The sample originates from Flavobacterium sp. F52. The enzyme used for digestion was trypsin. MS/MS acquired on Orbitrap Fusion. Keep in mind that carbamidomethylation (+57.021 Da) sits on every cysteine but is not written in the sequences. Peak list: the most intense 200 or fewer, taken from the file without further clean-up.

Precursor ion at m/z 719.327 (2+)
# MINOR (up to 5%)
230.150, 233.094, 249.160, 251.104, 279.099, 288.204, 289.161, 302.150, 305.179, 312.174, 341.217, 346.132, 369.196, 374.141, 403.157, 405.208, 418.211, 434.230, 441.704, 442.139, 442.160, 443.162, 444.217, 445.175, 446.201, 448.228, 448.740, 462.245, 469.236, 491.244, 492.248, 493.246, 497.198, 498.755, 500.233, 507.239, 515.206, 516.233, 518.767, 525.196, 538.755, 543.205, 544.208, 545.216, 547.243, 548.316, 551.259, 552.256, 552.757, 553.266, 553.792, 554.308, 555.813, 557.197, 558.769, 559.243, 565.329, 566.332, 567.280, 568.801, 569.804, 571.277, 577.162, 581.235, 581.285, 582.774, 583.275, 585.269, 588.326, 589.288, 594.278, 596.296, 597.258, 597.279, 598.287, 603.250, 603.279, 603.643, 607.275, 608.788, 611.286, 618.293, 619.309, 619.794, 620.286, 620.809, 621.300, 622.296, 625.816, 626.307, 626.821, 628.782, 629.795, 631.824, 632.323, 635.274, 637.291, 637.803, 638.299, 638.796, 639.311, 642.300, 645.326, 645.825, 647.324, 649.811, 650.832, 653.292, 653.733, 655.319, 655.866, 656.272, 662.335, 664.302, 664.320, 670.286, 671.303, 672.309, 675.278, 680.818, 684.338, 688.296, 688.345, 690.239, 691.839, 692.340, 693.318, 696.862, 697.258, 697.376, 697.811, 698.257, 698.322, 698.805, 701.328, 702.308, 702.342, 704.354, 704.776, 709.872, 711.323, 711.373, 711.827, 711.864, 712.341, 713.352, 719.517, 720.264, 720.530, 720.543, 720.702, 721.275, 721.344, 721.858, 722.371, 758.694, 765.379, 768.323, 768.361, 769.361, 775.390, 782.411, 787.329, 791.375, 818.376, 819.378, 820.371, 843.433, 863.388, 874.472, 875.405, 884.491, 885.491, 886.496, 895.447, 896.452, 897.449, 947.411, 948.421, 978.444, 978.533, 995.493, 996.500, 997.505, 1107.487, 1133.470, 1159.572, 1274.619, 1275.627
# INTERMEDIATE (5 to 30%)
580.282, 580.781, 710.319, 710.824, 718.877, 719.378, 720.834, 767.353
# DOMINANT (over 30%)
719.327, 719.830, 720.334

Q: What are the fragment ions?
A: 230.150: internal TK; 251.104: a2; 279.099: b2; 305.179: y3; 434.230: y4; 442.160: b3; 448.228: y8^2; 491.244: y5; 492.248: y5 M+1; 498.755: y9^2; 525.196: b4-H2O; 543.205: b4; 544.208: b4 M+1; 571.277: y10-H2O^2; 580.282: y10^2; 580.781: y10^2 M+1; 581.285: y10^2 M+2; 620.286: y6; 628.782: y11-H2O^2; 637.803: y11^2; 638.299: y11^2 M+1; 638.796: y11^2 M+2; 653.292: b5-H2O; 671.303: b5; 672.309: b5 M+1; 710.319: p-H2O^2; 710.824: p-NH3^2; 711.323: p-NH3^2 M+1; 711.827: p-NH3^2 M+2; 719.327: p^2; 719.830: p^2 M+1; 720.334: p^2 M+2; 767.353: y7; 768.361: y7 M+1; 769.361: y7 M+2; 818.376: b6; 819.378: b6 M+1; 895.447: y8; 896.452: y8 M+1; 897.449: y8 M+2; 947.411: b7; 948.421: b7 M+1; 996.500: y9; 997.505: y9 M+1; 1133.470: b9; 1159.572: y10

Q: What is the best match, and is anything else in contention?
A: YDYTKFEGETGK
Conf.: high

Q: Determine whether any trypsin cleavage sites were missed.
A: 1 altogether: after K5.

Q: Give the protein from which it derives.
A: Enolase (eno, A0A1G5J9T9, Flavobacterium anhuiense), residues 254 to 265.

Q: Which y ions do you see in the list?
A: y3, y4, y5, y6, y7, y8, y9, y10 and y11.